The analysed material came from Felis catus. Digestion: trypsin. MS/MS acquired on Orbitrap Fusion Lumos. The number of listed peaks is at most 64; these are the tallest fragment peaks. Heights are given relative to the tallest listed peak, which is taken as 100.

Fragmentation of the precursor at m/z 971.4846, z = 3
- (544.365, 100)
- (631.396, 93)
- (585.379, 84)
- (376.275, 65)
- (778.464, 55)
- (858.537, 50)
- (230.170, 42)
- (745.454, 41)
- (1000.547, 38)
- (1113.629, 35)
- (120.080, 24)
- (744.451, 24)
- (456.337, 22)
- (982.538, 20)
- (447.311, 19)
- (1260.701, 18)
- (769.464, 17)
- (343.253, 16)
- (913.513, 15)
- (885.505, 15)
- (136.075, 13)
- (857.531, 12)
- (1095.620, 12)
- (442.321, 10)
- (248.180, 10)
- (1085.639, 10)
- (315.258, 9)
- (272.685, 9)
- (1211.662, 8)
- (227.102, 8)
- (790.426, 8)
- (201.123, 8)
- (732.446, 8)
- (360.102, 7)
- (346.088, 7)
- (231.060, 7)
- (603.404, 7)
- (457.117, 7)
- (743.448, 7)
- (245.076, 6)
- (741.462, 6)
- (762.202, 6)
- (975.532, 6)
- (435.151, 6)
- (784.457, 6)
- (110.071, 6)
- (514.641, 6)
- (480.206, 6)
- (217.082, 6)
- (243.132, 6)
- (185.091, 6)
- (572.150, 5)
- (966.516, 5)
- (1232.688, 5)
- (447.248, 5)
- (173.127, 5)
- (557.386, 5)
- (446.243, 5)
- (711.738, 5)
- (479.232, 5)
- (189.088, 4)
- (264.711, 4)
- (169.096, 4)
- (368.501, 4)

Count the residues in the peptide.
It has 23 residues.

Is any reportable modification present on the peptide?
Yes. To report: a TMT 6/10/11-plex tag on the N-terminus and a TMT 6/10/11-plex tag on K23.

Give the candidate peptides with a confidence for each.
1) [+229.1629]-LLEPSSGSLFGDDEDDDLFSPAK[+229.1629] - almost certain, 99%

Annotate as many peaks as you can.
120.080: immonium F, 169.096: PA internal, 173.127: SL-CO internal, 185.091: PS internal, 201.123: SL internal, 217.082: DE-CO internal, 227.102: EP internal, 230.170: cleaved tag, 231.060: DD internal, 243.132: LE internal, 245.076: DE internal, 272.685: y3^2, 315.258: a1, 343.253: b1, 346.088: DDD internal, 360.102: DDE internal, 376.275: y1, 435.151: FGDD internal, 447.311: y2, 456.337: b2, 544.365: y3, 557.386: a3, 585.379: b3, 631.396: y4, 769.464: b5, 778.464: y5, 913.513: b7, 982.538: b8-H2O, 1000.547: b8, 1085.639: a9, 1095.620: b9-H2O, 1113.629: b9, 1260.701: b10

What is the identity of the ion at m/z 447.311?
m/z: 447.311 | Ion: y2 | Description: the last 2 residues (AK), charge 1+

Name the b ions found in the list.
b1, b2, b3, b5, b7, b8, b9 and b10.